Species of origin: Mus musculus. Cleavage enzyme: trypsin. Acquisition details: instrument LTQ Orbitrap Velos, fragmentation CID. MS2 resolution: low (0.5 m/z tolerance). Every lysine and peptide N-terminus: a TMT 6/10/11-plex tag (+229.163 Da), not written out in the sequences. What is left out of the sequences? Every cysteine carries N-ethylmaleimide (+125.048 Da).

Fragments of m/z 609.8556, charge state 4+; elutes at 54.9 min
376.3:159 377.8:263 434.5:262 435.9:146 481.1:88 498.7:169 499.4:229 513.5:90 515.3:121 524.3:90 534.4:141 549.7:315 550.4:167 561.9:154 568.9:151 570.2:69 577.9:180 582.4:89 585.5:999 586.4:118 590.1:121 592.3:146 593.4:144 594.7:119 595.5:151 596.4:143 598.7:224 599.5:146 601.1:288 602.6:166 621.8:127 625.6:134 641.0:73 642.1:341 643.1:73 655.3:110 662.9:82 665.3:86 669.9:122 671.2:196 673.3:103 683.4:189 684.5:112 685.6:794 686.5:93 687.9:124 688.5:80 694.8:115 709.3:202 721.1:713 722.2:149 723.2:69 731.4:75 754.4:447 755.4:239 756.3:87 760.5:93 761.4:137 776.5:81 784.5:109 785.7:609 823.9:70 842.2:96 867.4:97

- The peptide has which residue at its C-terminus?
  Lysine, K.

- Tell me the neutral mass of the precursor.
  Neutral mass: 2435.393 Da; formula: (m/z − 1.00728) × 4.

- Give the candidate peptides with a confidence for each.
  GDLPAALEASIACHKK, confident, 99%

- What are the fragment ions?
  376.3 (y1), 515.3 (b3), 534.4 (b9^2+), 549.7 (y4^2+), 577.9 (b10^2+), 585.5 (y11^3+ or y5^2+), 669.9 (b12^2+), 683.4 (b5), 685.6 (y7^2+), 721.1 (y8^2+), 754.4 (b6), 755.4 (b6 isotope), 785.7 (y9^2+), 842.2 (y10^2+), 867.4 (b7)

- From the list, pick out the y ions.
  y1, y4, y7, y8, y9 and y10.